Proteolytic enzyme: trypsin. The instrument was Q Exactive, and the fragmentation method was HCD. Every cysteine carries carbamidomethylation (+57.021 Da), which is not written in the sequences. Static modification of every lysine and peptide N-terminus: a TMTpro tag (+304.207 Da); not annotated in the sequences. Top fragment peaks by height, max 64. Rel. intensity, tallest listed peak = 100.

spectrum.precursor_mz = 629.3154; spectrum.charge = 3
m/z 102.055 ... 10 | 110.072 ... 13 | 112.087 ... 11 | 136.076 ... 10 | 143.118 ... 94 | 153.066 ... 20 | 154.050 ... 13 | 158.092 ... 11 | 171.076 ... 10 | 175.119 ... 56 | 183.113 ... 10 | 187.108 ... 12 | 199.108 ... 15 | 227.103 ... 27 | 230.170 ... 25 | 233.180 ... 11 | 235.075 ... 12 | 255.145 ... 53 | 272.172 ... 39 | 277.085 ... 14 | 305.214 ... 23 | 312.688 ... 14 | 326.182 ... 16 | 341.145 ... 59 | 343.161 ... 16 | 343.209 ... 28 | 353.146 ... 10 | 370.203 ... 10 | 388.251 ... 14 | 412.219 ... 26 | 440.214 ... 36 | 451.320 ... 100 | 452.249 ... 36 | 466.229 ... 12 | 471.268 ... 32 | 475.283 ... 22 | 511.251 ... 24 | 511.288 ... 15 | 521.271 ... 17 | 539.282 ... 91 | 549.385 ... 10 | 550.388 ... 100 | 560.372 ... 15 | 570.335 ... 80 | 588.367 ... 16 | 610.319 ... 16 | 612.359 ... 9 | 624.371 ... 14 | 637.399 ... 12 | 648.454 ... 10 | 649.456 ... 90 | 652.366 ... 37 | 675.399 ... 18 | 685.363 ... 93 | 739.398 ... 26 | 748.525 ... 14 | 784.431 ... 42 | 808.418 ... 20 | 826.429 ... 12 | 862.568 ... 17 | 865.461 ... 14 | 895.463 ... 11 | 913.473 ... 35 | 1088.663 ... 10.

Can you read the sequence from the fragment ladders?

The precursor m/z of 629.3154 at charge 3+ translates to a neutral mass of 1884.924 Da.

y series from the C-terminal end, starting value H2O + H+ (19.018):
y1 175.119: +156.101 = R
y2 272.172: +97.053 = P
y3 343.209: +71.037 = A
y4 471.268: +128.059 = Q
y5 570.335: +99.067 = V
y6 685.363: +115.028 = D
y7 784.431: +99.068 = V
y8 913.473: +129.042 = E
Remaining mass between the last y ion and MH+: 972.46 = a stretch of undetermined residues

Start at 1.007 (a proton) and follow the b series from the N-terminus:
b1 452.249: +451.242 = M(+15.99) with the terminal +304.21
b2 539.282: +87.033 = S
b3 652.366: +113.084 = L/I
b4 739.398: +87.032 = S
b5 826.429: +87.031 = S

Across the two ladders, b 826.429 to the complement of y 913.473: 147.04 = M(+15.99)

Assigned peptide M(ox)SLSSM(ox)EVDVQAPR, theoretical mass 1884.925 Da. The masses do not tell L from I, so that choice is not read from the ladders.

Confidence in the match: confident
Ion assignments: 175.119 y1 | 272.172 y2 | 343.209 y3 | 471.268 y4 | 570.335 y5 | 685.363 y6 | 784.431 y7 | 913.473 y8 | 452.249 b1 | 539.282 b2 | 652.366 b3 | 739.398 b4 | 826.429 b5 | 158.092 y1-NH3 | 255.145 y2-NH3 | 326.182 y3-NH3 | 895.463 y8-H2O | 475.283 b2-CH4SO | 521.271 b2-H2O | 588.367 b3-CH4SO | 675.399 b4-CH4SO | 808.418 b5-H2O | 511.288 a2 | 624.371 a3 | 235.075 internal SM(ox) | 277.085 internal M(ox)E | 343.161 internal DVQ | 102.055 imm(E) | 112.087 imm(R-NH3) | 305.214 cleaved tag